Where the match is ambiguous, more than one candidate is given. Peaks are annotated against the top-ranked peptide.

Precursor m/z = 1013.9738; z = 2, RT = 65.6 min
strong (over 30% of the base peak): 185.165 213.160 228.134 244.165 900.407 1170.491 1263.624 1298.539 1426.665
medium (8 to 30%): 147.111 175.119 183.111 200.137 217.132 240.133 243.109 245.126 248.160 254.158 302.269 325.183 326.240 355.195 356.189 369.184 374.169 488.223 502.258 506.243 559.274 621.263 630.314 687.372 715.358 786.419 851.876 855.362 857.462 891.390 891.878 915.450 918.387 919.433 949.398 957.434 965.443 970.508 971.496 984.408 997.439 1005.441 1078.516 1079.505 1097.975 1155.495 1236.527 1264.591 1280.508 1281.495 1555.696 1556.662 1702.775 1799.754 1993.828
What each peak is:
147.111: y1
200.137: a2
217.132: PF-28 internal
228.134: b2
245.126: PF internal
248.160: y2
325.183: b3
374.169: PFE internal
506.243: y4
621.263: y5
630.314: b10(2+)
851.876: y13(2+)
855.362: y7
857.462: b7
891.390: y14-18(2+)
900.407: y14(2+)
957.434: y15(2+)
984.408: y8
1005.441: precursor-17(2+)
1170.491: y9
1298.539: y10
1426.665: y11
1555.696: y12
1702.775: y13
Assignment: INPFEKQWESFDEETK
Conf.: 0.99
Mods: none | Chemical formula: C92H131N21O31 | Calculated mass: 2025.9320 Da | Cleavages seen: 14 of 15 | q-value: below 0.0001 | Organism: Ectocarpus siliculosus | Neutral mass: 2025.933 Da | Stretches of unproven order: none

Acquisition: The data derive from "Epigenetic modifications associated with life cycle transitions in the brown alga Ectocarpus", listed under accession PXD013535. Species of origin: Ectocarpus siliculosus. Proteolytic enzyme: trypsin. MS2 spectra: HCD, acquired on Q Exactive HF-X.